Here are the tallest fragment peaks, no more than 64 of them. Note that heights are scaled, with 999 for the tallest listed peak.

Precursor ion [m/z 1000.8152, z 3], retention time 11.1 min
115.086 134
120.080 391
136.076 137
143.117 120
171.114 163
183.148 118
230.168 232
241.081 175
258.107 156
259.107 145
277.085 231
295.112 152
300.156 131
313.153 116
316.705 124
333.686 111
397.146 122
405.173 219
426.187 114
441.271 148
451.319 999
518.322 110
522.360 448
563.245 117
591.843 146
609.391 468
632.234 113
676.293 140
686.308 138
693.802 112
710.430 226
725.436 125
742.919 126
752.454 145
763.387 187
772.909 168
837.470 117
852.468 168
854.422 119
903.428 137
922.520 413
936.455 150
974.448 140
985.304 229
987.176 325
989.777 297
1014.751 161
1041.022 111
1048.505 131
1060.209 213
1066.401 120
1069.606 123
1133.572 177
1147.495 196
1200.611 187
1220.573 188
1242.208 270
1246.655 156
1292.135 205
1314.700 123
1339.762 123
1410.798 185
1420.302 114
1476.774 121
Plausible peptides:
  AVDFQEAQSYADDNSLLFM[+15.9949]ETSAK[+304.2071] (75%)
  something unlisted (25%)
Annotated peaks: 451.32 (y1), 522.36 (y2), 609.39 (y3), 710.43 (y4), 1133.57 (y7), 1246.66 (y8), 1220.57 (y19²⁺), 171.11 (b2), 922.52 (y6-CH4SO), 143.12 (a2), 405.17 (internal FQE), 120.08 (imm(F)), 136.08 (imm(Y))

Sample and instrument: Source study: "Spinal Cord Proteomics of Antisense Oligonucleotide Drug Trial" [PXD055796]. The sample analysed here came from Homo sapiens. The sample: run type: fraction series; material: spinal cord tissue; extract: high-pH reversed-phase peptide fraction; fraction: 49. The protein sample was treated with trypsin for digestion. Recorded with HCD fragmentation (instrument: Orbitrap Astral).